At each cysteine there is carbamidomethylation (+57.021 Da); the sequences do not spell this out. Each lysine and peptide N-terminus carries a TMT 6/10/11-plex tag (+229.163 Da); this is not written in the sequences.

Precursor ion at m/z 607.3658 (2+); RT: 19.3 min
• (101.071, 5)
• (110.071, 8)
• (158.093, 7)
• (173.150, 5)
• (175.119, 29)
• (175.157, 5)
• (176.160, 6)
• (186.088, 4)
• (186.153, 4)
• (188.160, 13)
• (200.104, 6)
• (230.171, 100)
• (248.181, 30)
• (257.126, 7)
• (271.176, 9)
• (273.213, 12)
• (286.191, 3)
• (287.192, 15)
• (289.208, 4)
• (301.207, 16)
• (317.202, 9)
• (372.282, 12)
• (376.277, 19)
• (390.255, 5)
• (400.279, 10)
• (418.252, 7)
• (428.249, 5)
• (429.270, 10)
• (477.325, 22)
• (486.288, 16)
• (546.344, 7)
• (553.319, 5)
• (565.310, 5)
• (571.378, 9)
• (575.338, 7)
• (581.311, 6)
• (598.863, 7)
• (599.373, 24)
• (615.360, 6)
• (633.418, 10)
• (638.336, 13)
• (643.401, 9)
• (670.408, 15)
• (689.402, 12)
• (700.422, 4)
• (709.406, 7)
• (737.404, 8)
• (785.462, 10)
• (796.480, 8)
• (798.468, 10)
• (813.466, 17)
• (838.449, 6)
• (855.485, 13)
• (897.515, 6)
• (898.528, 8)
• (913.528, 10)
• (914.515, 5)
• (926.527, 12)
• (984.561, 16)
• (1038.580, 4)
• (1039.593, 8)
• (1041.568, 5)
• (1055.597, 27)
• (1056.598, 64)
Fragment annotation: 175.119 = y1; 615.360 = y6; 785.462 = y8; 913.528 = y9; 301.207 = b1; 429.270 = b2; 486.288 = b3; 599.373 = b4; 670.408 = b5; 798.468 = b6; 855.485 = b7; 926.527 = b8; 158.093 = y1-NH3; 271.176 = y2-NH3; 273.213 = a1; 571.378 = a4; 898.528 = a8; 257.126 = int(AQG); 101.071 = imm(Q); 230.171 = tag ion
Peptide candidates: {"AQGIAQGAIR": 0.99}
Mods: only the fixed ones | Calculated mass: 1212.7142 Da | Precursor mass error: +2.4 ppm | Intensity explained: 42% | Measured neutral mass: 1212.717 Da | Stretches of unproven order: none

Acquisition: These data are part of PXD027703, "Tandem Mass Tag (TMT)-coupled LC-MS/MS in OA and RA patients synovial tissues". The origin of the sample is Homo sapiens. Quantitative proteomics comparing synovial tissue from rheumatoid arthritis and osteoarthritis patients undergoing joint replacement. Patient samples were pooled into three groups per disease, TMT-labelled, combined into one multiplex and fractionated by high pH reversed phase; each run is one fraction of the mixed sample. Peptides were generated by digestion with trypsin. Mass spectrometer: Q Exactive. Fragmentation method: HCD.